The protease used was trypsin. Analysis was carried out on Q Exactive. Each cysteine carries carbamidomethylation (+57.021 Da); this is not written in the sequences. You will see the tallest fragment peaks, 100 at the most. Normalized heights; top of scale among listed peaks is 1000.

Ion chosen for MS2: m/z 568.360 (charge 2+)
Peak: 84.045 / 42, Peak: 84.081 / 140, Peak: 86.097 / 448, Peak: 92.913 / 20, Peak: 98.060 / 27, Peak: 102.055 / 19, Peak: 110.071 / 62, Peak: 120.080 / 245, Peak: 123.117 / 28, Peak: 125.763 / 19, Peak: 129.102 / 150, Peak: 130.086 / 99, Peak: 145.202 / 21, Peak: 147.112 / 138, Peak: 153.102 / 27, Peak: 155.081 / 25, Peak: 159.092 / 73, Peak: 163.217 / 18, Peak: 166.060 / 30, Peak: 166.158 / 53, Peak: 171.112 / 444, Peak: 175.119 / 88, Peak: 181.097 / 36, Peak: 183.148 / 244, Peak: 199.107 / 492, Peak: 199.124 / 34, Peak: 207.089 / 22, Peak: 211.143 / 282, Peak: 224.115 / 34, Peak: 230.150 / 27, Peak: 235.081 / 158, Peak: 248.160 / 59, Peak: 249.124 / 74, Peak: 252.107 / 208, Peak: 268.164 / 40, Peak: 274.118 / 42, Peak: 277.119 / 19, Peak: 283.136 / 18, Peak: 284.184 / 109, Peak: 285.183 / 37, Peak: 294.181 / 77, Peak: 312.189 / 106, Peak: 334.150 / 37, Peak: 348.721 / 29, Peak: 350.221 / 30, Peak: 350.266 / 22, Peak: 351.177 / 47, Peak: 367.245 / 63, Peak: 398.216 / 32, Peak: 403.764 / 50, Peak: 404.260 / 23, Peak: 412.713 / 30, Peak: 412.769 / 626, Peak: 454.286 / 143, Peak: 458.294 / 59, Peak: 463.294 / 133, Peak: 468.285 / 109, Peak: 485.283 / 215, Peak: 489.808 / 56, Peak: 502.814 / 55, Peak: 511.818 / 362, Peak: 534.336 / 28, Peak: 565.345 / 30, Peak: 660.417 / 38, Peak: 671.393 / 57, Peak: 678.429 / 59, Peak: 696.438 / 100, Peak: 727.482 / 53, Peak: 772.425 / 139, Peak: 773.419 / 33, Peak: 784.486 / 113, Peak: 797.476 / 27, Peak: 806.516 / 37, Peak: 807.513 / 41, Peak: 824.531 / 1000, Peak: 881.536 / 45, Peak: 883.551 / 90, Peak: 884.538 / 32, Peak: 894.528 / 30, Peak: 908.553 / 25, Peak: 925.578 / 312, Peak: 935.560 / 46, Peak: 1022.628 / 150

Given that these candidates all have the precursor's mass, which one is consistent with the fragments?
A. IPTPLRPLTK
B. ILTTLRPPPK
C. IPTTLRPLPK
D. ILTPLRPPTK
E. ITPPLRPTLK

Answer A: IPTPLRPLTK.

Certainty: firm
Peaks accounted for: 84.081 immonium K-NH3, 86.097 immonium L/I, 129.102 y1-H2O, 130.086 y1-NH3, 147.112 y1, 171.112 internal PT-CO, 181.097 internal PT-H2O, 183.148 a2, 199.107 internal PT, 211.143 b2, 230.150 y2-H2O, 248.160 y2, 294.181 b3-H2O, 312.189 b3, 367.245 internal PLR, 403.764 y7-H2O(2+), 404.260 y7-NH3(2+), 412.769 y7(2+), 454.286 y8-H2O(2+), 458.294 y4, 463.294 y8(2+), 502.814 y9-H2O(2+), 511.818 y9(2+), 565.345 internal PTPLR, 660.417 b6-H2O, 678.429 b6, 727.482 y6, 806.516 y7-H2O, 807.513 y7-NH3, 824.531 y7, 908.553 y8-NH3, 925.578 y8, 1022.628 y9